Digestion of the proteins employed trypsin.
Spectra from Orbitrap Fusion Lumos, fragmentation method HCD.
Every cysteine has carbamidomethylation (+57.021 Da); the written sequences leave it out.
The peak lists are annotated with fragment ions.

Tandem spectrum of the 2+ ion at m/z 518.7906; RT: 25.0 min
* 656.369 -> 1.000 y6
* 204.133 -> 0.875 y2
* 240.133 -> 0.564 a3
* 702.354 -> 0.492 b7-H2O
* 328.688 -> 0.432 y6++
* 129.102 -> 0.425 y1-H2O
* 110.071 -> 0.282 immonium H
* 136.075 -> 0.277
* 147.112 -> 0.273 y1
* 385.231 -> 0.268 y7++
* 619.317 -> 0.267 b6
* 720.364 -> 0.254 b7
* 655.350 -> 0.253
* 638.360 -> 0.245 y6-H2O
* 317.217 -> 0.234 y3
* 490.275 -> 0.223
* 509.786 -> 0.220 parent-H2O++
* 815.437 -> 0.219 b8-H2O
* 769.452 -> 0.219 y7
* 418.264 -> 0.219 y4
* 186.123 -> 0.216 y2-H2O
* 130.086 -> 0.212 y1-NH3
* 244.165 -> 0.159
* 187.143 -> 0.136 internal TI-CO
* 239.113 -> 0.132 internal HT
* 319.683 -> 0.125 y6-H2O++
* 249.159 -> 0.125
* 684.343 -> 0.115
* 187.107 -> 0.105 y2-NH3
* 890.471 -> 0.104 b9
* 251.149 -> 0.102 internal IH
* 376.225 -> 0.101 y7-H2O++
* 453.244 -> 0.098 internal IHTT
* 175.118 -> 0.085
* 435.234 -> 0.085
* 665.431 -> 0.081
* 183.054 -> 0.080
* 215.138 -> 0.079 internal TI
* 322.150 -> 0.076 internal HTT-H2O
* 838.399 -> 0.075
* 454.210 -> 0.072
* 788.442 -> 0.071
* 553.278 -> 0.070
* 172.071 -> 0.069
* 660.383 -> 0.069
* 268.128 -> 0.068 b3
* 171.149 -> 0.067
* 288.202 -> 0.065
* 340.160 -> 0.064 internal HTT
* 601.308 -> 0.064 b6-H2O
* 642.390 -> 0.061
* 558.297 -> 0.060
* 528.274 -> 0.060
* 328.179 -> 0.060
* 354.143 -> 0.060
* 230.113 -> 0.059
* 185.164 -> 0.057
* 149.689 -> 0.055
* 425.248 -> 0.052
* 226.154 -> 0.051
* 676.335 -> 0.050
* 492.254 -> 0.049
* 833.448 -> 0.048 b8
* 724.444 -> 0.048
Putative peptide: N[Ammonia-loss]GIIHTTIGK (prob. 0.55)
Observed mass: 1035.567 Da